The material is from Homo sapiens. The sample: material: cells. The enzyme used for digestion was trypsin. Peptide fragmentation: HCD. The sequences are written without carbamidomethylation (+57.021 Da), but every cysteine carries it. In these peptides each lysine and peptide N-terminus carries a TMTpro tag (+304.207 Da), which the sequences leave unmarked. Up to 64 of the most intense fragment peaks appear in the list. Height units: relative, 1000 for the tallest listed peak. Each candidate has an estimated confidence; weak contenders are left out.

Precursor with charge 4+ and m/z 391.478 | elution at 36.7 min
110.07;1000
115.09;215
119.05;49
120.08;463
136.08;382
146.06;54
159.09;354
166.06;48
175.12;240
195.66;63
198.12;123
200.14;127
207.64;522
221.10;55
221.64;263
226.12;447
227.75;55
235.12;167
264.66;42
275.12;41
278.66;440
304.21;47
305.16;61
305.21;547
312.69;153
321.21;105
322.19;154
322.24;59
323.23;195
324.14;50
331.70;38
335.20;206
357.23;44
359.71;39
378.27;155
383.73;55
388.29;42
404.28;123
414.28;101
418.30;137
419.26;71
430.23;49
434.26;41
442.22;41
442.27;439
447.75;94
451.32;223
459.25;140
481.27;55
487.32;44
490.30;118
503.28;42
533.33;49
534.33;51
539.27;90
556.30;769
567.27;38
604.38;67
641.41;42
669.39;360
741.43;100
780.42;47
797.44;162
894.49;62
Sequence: HNLPQLPHFR [very high, 99%]
Modifications: only the fixed ones; Monoisotopic mass: 1561.8802 Da; Matched intensity: 61%; Cleavages seen: 9 of 9; Protein's organism: Homo sapiens; Neutral mass: 1561.883 Da
Assignments:
imm. H	110.07
imm. F	120.08
y1	175.12
PQ-28 internal	198.12
b1^2	221.64
PQ internal	226.12
PH internal	235.12
b2^2	278.66
y2-17	305.16
tag ion	305.21
y2	322.19
b3^2	335.20
b4^2	383.73
a1	414.28
y3-17	442.22
b1	442.27
b5^2	447.75
y3	459.25
y4-17	539.27
y4	556.30
a3	641.41
y5	669.39
y6-17	780.42
y6	797.44
y7	894.49